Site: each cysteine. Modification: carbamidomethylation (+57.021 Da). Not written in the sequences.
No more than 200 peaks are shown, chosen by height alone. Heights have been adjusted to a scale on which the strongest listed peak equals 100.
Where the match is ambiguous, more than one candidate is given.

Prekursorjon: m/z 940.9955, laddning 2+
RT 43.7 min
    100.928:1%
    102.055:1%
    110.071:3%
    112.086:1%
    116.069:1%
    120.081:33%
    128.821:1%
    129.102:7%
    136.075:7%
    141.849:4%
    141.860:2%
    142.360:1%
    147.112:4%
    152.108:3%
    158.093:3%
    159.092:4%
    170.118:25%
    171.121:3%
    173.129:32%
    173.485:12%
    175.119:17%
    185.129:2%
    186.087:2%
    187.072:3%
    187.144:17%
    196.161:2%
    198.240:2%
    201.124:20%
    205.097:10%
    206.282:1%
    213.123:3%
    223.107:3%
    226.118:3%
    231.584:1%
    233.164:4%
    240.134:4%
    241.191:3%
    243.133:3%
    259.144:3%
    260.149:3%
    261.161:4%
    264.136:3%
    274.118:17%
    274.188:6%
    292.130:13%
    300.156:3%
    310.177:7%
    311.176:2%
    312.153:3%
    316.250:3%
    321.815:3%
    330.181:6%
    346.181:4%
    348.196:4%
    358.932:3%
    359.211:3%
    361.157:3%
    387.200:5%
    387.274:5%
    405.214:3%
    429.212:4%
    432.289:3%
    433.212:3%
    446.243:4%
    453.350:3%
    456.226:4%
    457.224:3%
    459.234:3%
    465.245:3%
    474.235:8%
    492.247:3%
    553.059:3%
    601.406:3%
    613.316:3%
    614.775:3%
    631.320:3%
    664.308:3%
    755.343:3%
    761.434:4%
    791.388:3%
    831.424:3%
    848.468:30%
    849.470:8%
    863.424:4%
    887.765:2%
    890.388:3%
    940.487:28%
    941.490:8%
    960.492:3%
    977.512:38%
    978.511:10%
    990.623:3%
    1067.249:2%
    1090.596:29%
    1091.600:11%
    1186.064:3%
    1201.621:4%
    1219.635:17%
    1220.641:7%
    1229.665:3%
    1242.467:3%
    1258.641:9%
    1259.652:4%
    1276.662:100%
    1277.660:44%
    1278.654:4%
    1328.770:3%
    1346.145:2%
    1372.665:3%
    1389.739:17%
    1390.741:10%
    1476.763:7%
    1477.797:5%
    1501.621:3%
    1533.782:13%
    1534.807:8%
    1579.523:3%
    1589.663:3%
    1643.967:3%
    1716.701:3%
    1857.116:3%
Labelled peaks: 102.055 E immonium, 112.086 R-NH3 immonium, 120.081 F immonium, 158.093 y1-NH3, 173.129 a2, 175.119 y1, 187.072 int. GE, 201.124 b2, 205.097 int. FG, 233.164 int. LF-CO, 243.133 int. EI, 261.161 int. LF, 274.118 int. FGS-H2O, 274.188 y2, 292.130 int. FGS, 300.156 int. IGE, 330.181 b3-H2O, 348.196 b3, 387.200 b4-H2O, 387.274 y3, 405.214 b4, 474.235 b5-H2O, 492.247 b5, 601.406 y4, 761.434 y5, 791.388 b8, 848.468 y6, 849.470 y6+i, 960.492 y7-NH3, 977.512 y7, 978.511 y7+i, 1090.596 y8, 1091.600 y8+i, 1201.621 y9-H2O, 1219.635 y9, 1220.641 y9+i, 1258.641 y10-H2O, 1259.652 y10-H2O+i, 1276.662 y10, 1277.660 y10+i, 1278.654 y10+2i, 1389.739 y11, 1390.741 y11+i, 1476.763 y12, 1533.782 y13
Possible peptides: {"SLFGSIGEIESCK(+86.04)LVR": "90%"}
Modified residues: hydroxyisobutyrylation on K13; Chemical formula: C82H137N21O27S; Theoretical neutral mass: 1879.9713 Da; Intensity explained: 65%; Bonds covered: 14 of 15; Neutral mass: 1879.976 Da; Residues whose order the peaks leave open: S1-L2

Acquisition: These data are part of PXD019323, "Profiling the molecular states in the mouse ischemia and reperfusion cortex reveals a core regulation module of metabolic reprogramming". Source species: Mus musculus. For digestion, trypsin was used. Data were collected with HCD fragmentation on Q Exactive Plus.